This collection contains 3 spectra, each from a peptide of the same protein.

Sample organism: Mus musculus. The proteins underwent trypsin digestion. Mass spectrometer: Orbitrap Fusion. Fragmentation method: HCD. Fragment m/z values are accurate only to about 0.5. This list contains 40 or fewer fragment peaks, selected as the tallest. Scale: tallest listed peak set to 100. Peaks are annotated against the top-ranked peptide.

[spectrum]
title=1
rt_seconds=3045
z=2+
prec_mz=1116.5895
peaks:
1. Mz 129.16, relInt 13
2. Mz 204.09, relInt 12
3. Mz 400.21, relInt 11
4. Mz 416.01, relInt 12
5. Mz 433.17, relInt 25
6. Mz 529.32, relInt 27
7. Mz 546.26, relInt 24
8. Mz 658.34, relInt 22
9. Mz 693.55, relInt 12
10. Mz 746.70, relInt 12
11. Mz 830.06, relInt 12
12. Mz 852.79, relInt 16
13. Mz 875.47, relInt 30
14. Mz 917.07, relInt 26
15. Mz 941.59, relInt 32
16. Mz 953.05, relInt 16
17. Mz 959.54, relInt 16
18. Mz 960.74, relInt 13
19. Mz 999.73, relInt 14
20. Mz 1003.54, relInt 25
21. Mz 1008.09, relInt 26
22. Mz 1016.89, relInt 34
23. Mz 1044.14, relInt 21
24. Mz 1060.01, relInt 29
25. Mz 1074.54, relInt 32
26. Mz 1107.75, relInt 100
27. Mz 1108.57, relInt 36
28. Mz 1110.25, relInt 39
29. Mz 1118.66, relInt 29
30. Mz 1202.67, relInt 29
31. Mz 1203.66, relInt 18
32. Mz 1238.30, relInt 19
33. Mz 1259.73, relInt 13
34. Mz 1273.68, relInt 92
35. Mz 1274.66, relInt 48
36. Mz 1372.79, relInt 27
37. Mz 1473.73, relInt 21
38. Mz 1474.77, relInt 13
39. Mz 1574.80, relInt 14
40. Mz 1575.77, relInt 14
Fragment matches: 433.17 (y(4)) | 546.26 (y(5)) | 875.47 (y(8)) | 1003.54 (y(9)) | 1074.54 (y(10)) | 1202.67 (y(11)) | 1273.68 (y(12)) | 1372.79 (y(13)) | 1473.73 (y(14)) | 1574.80 (y(15)) | 852.79 (y(16) 2+) | 917.07 (y(17) 2+) | 1016.89 (y(19) 2+) | 1060.01 (y(20) 2+) | 400.21 (b(4)) | 658.34 (b(6)) | 959.54 (b(9)) | 129.16 (y(1)-H2O) | 941.59 (b(9)-H2O) | 529.32 (b(5) or y(5)-NH3) | 1107.75 (precursor-H2O 2+) | 1203.66 (y(11) isotope) | 1274.66 (y(12) isotope) | 1474.77 (y(14) isotope) | 1575.77 (y(15) isotope)
Best match: LSQAEETTVAQAKETVLSQAK
Assignment confidence: secure, 99%

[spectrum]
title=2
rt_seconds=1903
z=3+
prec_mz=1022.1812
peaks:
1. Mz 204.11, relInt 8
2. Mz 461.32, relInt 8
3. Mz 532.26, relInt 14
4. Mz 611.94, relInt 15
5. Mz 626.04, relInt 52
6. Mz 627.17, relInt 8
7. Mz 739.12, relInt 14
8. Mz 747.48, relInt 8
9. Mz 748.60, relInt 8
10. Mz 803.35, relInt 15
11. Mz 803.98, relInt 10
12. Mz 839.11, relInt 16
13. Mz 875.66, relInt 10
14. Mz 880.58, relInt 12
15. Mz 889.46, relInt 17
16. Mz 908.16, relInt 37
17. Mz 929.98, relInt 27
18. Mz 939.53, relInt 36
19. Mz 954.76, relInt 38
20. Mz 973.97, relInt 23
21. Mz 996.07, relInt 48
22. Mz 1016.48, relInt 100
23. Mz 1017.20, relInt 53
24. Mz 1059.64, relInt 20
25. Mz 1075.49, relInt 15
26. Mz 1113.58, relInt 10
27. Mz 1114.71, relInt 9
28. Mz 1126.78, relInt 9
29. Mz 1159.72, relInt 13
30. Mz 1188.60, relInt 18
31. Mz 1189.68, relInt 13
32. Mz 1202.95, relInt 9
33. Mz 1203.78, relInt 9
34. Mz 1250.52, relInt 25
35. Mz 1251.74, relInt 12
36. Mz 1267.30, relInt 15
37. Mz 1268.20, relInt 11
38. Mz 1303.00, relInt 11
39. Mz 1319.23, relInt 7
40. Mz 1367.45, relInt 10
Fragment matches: 204.11 (y(2)) | 461.32 (y(4)) | 532.26 (y(5)) | 747.48 (y(7)) | 1075.49 (y(10)) | 1188.60 (y(11)) | 908.16 (y(17) 2+) | 1126.78 (y(22) 2+) | 1319.23 (y(26) 2+) | 1113.58 (b(12)) | 1250.52 (b(13)) | 626.04 (b(13) 2+) | 739.12 (b(15) 2+) | 803.35 (b(16) 2+) | 839.11 (b(17) 2+) | 889.46 (b(18) 2+) | 1059.64 (b(21) 2+) | 1159.72 (b(23) 2+) | 1202.95 (b(24) 2+) | 1267.30 (b(25) 2+) | 1303.00 (b(26) 2+) | 954.76 (b(28) 3+) | 880.58 (b(18)-H2O 2+) | 929.98 (b(19)-H2O 2+) | 1016.48 (precursor-H2O 3+) | 1189.68 (y(11) isotope)
Best match: RALSQAGEATAGHPEEATVIQAESQAKEGK
Assignment confidence: secure, 99%

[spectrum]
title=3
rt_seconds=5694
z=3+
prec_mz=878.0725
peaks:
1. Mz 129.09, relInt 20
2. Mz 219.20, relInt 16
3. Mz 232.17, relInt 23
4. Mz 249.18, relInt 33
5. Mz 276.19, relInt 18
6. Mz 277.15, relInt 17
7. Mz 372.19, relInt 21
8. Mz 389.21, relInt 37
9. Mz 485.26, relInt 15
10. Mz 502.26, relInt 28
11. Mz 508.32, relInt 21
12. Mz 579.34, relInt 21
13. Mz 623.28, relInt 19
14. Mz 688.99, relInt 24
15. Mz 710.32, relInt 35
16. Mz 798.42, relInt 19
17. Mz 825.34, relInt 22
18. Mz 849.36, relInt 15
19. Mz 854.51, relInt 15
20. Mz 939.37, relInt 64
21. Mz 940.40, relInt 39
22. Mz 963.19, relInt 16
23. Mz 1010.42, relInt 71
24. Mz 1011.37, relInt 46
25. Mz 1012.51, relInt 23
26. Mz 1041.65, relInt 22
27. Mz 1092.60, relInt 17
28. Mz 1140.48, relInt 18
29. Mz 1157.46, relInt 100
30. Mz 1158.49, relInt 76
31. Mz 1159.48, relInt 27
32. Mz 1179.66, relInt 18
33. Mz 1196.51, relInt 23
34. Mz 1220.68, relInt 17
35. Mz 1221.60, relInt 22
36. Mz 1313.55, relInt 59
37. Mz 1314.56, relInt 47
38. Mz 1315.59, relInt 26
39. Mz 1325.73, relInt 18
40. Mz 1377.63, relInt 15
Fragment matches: 232.17 (y(2)) | 508.32 (y(4)) | 623.28 (y(5)) | 710.32 (y(6)) | 825.34 (y(7)) | 939.37 (y(8)) | 1010.42 (y(9)) | 1157.46 (y(10)) | 579.34 (y(10) 2+) | 1313.55 (y(12)) | 276.19 (b(2)) | 389.21 (b(3)) | 502.26 (b(4)) | 849.36 (b(7)) | 1092.60 (b(9)) | 688.99 (b(12) 2+) | 1140.48 (y(10)-NH3) | 372.19 (b(3)-NH3) | 485.26 (b(4)-NH3) | 1220.68 (b(22)-H2O 2+ or b(10)) | 940.40 (y(8) isotope) | 1011.37 (y(9) isotope) | 1158.49 (y(10) isotope) | 1314.56 (y(12) isotope)
Best match: QFLISMENEQVGVFANDSDFEGR
Assignment confidence: secure, 99%

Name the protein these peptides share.
A-kinase anchor protein 5 (Akap5, D3YVF0).

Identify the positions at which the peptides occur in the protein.
RALSQAGEATAGHPEEATVIQAESQAKEGK (318-347), LSQAEETTVAQAKETVLSQAK (348-368), QFLISMENEQVGVFANDSDFEGR (679-701).

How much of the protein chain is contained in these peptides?
74 of 745 residues covered (10%).